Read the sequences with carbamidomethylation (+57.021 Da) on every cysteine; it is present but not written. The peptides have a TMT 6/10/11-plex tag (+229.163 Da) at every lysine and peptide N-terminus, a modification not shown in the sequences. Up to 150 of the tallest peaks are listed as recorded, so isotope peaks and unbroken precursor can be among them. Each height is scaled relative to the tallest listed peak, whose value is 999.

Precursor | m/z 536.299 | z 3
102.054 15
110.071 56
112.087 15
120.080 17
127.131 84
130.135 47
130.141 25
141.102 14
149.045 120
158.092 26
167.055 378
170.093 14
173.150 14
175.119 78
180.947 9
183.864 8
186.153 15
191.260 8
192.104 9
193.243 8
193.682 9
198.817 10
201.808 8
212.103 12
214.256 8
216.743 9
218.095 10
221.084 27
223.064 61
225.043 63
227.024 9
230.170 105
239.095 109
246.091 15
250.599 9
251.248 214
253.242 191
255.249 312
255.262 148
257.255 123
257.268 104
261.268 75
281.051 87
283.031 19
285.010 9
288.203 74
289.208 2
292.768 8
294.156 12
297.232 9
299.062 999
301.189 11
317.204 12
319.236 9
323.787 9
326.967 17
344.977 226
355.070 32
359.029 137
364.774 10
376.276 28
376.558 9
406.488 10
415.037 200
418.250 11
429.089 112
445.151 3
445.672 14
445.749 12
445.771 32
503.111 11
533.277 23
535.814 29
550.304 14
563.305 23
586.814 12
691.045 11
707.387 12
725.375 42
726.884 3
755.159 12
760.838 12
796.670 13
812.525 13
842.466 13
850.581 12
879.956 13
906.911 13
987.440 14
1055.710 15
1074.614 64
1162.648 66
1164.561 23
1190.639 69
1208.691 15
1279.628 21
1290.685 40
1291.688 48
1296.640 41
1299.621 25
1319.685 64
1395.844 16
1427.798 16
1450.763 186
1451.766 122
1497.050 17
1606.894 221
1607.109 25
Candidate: STDKNGEEIR
Estimated probability: 90%
Matched intensity: 15%; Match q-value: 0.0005; Protein's organism: Cyprinodon variegatus; Observed mass: 1605.875 Da
Ion assignments:
| m/z | ion |
|---|---|
| 230.170 | intact tag |
| 127.131 | reporter |
| 175.119 | y1 |
| 288.203 | y2 |
| 1190.639 | b7 |
| 1162.648 | a7 |
| 1074.614 | y7 |
| 1319.685 | b8 |
| 1291.688 | a8 |
| 130.135 | reporter |
| 1290.685 | y9 |
| 445.771 | b4²⁺ |
| 158.092 | y1-NH3 |
| 130.141 | reporter |
| 533.277 | b3 |
| 112.087 | immonium R-NH3 |
| 102.054 | immonium E |
| 317.204 | b1 |
| 586.814 | b7-H2O²⁺ |
| 418.250 | b2 |
| 289.208 | y2 13C |

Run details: Derived from Cyprinodon variegatus. Sample conditions: run type: fraction series; material: liver; sex: male; TMT mix: 5 ethinyl estradiol 100 ng/L pools and 5 solvent control (DMSO) pools; time: 7 days exposure. The protein sample was treated with trypsin for digestion. Instrument | LTQ Orbitrap Elite.